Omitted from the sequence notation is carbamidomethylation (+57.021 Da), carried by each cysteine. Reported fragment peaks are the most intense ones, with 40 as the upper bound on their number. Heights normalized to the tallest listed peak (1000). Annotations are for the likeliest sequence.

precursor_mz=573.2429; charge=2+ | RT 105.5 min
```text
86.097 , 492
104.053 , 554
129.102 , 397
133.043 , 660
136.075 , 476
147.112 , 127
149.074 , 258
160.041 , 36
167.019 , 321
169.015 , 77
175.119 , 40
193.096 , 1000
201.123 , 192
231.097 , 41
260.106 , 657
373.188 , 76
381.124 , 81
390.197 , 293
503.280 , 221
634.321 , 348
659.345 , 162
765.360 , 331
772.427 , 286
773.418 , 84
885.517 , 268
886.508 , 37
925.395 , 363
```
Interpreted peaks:
| m/z | ion |
|---|---|
| 147.112 | y_1 +K |
| 390.197 | y_4 +GGE |
| 503.280 | y_5 +I |
| 634.321 | y_6 +M |
| 765.360 | y_7 +M |
| 925.395 | y_8 +C |
| 381.124 | b_3 +GYC |
| 129.102 | y_1-H2O |
| 193.096 | a_2 |
| 86.097 | immonium L/I |
| 104.053 | immonium M |
| 133.043 | immonium C(cam) |
| 136.075 | immonium Y |
Candidate: GYCMMIGGEK (0.99)
Formula: C47H76N12O15S3
Calculated monoisotopic mass: 1144.4715 Da
Intensity explained: 68%
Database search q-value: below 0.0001
From protein: 6-phosphogluconate dehydrogenase, decarboxylating (gntZ, Q88FP6)
Neutral mass: 1144.471 Da
Residues the ladder does not order: G1-Y2, G7-E9

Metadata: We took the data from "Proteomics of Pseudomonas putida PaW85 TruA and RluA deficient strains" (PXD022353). The sample was taken from Pseudomonas putida KT2440. Experimental condition: strain: PaW85 (KT2440 isogenic); material: whole cells; genotype: wild type; medium: M9 glucose + casamino acids; time: mid-log phase. Cleaved with trypsin. MS used: LTQ Orbitrap XL.